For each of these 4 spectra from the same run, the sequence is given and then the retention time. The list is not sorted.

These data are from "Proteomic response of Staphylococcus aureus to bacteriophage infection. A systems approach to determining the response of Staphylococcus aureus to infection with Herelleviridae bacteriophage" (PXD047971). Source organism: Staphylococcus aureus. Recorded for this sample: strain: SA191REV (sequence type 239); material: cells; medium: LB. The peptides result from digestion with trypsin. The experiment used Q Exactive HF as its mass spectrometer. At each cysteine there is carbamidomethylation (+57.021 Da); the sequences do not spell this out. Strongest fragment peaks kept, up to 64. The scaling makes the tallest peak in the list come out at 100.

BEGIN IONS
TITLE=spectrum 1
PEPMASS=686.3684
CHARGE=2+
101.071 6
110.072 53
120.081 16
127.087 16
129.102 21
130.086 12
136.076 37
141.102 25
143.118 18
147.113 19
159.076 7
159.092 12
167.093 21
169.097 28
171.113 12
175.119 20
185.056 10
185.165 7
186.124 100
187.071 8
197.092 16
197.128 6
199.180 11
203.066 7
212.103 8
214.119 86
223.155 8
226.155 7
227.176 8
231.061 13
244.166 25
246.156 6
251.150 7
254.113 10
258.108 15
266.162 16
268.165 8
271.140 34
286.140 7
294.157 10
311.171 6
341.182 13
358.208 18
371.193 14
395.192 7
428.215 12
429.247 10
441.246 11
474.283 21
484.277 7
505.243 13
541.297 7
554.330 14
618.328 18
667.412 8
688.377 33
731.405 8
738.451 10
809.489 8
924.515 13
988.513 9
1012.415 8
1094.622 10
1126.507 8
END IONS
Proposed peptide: NVGIDAAILM(+15.99)NPK
Certainty: very strong
Peak labels:
m/z 186.124: a2
m/z 214.119: b2
m/z 271.140: b3
m/z 244.166: y2
m/z 129.102: y1-H2O
m/z 147.113: y1
m/z 358.208: y3
m/z 618.328: y5
m/z 197.092: b2-NH3
m/z 258.108: int. DAA
m/z 371.193: int. IDAA
m/z 554.330: y5-CH4SO
m/z 924.515: y9-CH4SO
m/z 341.182: y3-NH3
m/z 505.243: y4
m/z 130.086: y1-NH3
m/z 441.246: y4-CH4SO
m/z 254.113: b3-NH3
m/z 738.451: y7-CH4SO
m/z 1094.622: y11-CH4SO
m/z 988.513: y9
m/z 809.489: y8-CH4SO
m/z 667.412: y6-CH4SO
m/z 731.405: y6
m/z 226.155: y2-H2O
m/z 286.140: int. GID
tR = 75.8 min

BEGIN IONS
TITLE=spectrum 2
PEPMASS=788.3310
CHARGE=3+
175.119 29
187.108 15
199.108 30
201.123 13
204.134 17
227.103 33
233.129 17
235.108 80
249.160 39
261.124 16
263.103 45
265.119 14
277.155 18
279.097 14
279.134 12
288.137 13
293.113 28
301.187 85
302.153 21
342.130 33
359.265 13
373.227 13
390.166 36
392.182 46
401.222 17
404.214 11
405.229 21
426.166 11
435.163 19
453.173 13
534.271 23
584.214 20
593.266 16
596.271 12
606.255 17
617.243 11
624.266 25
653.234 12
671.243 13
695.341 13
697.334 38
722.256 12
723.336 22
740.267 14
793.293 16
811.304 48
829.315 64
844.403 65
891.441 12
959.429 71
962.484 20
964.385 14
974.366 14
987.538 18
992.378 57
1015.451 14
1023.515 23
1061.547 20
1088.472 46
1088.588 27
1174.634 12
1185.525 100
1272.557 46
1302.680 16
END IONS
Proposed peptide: EGEHMSSAYVSPEDFYEVMR
Certainty: strong
Peak labels:
m/z 1185.525: y9
m/z 235.108: int. AY
m/z 959.429: y7
m/z 844.403: y6
m/z 829.315: b8
m/z 992.378: b9
m/z 811.304: b8-H2O
m/z 392.182: int. YEV
m/z 1272.557: y10
m/z 1088.472: y8
m/z 263.103: int. DF
m/z 697.334: y5
m/z 227.103: int. PE
m/z 342.130: int. PED
m/z 199.108: int. PE-CO
m/z 175.119: y1
m/z 293.113: int. YE
m/z 534.271: y4
m/z 405.229: y3
m/z 584.214: b5
m/z 435.163: b4-H2O
m/z 593.266: y9²⁺
m/z 187.108: int. VS
m/z 964.385: a9
m/z 1015.451: y17-H2O²⁺
m/z 740.267: b7-H2O
m/z 974.366: b9-H2O
m/z 265.119: int. YE-CO
m/z 671.243: b6
m/z 453.173: b4
m/z 653.234: b6-H2O
m/z 426.166: int. DFY
tR = 88.9 min

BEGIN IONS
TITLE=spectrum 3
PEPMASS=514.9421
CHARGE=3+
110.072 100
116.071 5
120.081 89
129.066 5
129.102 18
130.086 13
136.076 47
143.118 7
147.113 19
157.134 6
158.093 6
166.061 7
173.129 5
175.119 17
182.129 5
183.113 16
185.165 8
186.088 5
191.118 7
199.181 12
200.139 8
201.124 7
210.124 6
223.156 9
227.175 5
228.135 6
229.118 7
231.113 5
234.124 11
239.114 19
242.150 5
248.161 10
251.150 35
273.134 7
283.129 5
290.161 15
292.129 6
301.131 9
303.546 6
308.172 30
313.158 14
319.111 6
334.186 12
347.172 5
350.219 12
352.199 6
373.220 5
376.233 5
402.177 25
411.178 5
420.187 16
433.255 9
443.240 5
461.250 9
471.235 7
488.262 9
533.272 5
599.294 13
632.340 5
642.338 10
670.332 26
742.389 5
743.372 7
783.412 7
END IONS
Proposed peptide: GLHYQALQVLHTY
Certainty: very strong
Peak labels:
m/z 110.072: imm H
m/z 136.076: imm Y
m/z 308.172: b3
m/z 670.332: b6
m/z 402.177: y3-H2O
m/z 420.187: y3
m/z 290.161: b3-H2O
m/z 599.294: b5
m/z 350.219: int. VLH
m/z 334.186: int. LHT-H2O
m/z 642.338: a6
m/z 471.235: b4
m/z 143.118: a2
m/z 783.412: b7
m/z 743.372: y6-NH3
m/z 352.199: int. LHT
m/z 533.272: y4
m/z 632.340: y5
m/z 742.389: y6-H2O
m/z 283.129: y2
m/z 443.240: a4
tR = 76.8 min

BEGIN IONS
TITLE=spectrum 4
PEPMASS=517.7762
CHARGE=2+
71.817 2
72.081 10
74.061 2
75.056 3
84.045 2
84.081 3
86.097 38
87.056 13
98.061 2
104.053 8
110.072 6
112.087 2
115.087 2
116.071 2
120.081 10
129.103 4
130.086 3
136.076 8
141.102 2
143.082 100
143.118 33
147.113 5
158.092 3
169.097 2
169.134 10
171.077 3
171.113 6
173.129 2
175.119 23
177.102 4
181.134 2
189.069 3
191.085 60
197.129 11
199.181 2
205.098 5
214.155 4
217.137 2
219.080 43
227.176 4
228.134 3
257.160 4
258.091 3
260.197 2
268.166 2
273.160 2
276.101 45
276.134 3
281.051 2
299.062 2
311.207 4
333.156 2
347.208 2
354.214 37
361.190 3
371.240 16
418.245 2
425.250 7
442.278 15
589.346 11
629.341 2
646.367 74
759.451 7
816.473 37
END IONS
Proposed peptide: SMGIGFAPVR
Certainty: very strong
Peak labels:
m/z 646.367: y6
m/z 191.085: a2
m/z 276.101: b3
m/z 219.080: b2
m/z 86.097: imm L/I
m/z 816.473: y8
m/z 354.214: y3-NH3
m/z 143.118: int. GI-CO
m/z 175.119: y1
m/z 371.240: y3
m/z 442.278: y4
m/z 589.346: y5
m/z 197.129: int. PV
m/z 169.134: int. PV-CO
m/z 72.081: imm V
m/z 120.081: imm F
m/z 104.053: imm M
m/z 425.250: y4-NH3
m/z 759.451: y7
m/z 171.113: int. GI
m/z 205.098: int. GF
m/z 177.102: int. GF-CO
m/z 257.160: y2-NH3
m/z 276.134: int. GFA
m/z 228.134: int. GIG
m/z 258.091: b3-H2O
m/z 189.069: int. MG
m/z 158.092: y1-NH3
m/z 112.087: imm R-NH3
m/z 629.341: y6-NH3
m/z 169.097: int. AP
m/z 268.166: int. APV
m/z 141.102: int. AP-CO
tR = 72.9 min